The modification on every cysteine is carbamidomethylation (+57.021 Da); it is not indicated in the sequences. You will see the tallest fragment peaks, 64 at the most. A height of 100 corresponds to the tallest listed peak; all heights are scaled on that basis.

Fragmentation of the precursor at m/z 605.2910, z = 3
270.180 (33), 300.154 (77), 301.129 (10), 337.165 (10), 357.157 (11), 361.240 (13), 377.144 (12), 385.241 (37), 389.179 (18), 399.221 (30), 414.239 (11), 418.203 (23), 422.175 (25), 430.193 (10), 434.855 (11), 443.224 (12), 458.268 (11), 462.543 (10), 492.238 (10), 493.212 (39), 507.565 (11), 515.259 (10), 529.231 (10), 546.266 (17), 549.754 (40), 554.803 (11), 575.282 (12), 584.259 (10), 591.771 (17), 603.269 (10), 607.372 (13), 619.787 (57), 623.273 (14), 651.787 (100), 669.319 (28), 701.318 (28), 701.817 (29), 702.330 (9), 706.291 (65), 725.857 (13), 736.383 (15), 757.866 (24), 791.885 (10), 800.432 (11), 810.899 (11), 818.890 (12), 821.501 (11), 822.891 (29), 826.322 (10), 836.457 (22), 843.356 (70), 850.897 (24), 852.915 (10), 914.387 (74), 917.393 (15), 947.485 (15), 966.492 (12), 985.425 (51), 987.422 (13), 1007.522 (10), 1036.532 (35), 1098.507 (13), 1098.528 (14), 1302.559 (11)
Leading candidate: IGELVGM[Oxidation]LAAHCQGEGR
Confidence: high, 99%
Mods: oxidation on M7
Chemical formula: C74H124N24O25S2
Theoretical neutral mass: 1812.8611 Da
Bond coverage: 13 of 16
Source protein: Unconventional myosin-Ig (Myo1g, Q5SUA5)
Protein positions: 960-976
Fragment assignments: 418.20 y4 | 546.27 y5 | 706.29 y6 | 843.36 y7 | 422.18 y7(2+) | 914.39 y8 | 985.43 y9 | 493.21 y9(2+) | 1098.51 y10 | 549.75 y10(2+) | 623.27 y11(2+) | 1302.56 y12 | 651.79 y12(2+) | 701.32 y13(2+) | 757.87 y14(2+) | 850.90 y16(2+) | 300.15 b3 | 554.80 b11(2+) | 791.89 b15(2+) | 529.23 y5-NH3 | 826.32 y7-NH3 | 619.79 y12-CH4SO(2+) | 669.32 y13-CH4SO(2+) | 818.89 y16-CH4SO(2+) | 270.18 internal LVG | 399.22 internal GELV | 701.82 y13(2+) iso1

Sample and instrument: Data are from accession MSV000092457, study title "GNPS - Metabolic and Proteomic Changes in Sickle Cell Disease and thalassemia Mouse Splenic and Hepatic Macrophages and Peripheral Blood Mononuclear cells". Source organism: Mus musculus. Sample conditions: material: spleen macrophages; health: beta-thalassemia; genotype: Hbbth3/+ (heterozygous beta1/beta2 globin deletion). Protein cleavage by trypsin. Source instrument: timsTOF Pro 2.